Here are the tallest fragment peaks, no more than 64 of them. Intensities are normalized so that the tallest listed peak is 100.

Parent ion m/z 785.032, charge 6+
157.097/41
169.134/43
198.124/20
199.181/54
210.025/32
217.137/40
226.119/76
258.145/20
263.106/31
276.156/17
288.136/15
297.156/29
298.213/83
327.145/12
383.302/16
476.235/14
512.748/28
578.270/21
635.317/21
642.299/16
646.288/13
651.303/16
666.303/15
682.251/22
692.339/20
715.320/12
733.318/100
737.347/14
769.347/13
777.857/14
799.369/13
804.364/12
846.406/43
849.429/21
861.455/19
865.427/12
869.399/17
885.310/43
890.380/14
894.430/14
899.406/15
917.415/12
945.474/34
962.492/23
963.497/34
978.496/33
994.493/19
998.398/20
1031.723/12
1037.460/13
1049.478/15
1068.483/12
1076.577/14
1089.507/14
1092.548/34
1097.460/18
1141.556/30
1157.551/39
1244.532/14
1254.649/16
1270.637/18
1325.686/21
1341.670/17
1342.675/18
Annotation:
- b1, 157.097
- y2-18, 258.145
- y2, 276.156
- b2, 288.136
- internal PQA, 297.156
- y4, 476.235
- internal PQASFD, 646.288
- y12^2, 692.339
- y6, 733.318
- b19^3, 737.347
- y7, 846.406
- y8, 945.474
- y9, 1092.548
Likeliest peptide: (+43.01)-IMPQASFDQLHMVSETVHDVLHAC(+57.02)C(+57.02)KDEPGHFVLPC(+57.02)AEEK
How sure: long shot
Measured neutral mass: 4704.148 Da

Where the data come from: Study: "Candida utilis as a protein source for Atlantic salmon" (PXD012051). Organism: Salmo salar. The proteins underwent trypsin digestion. Acquired on Q Exactive.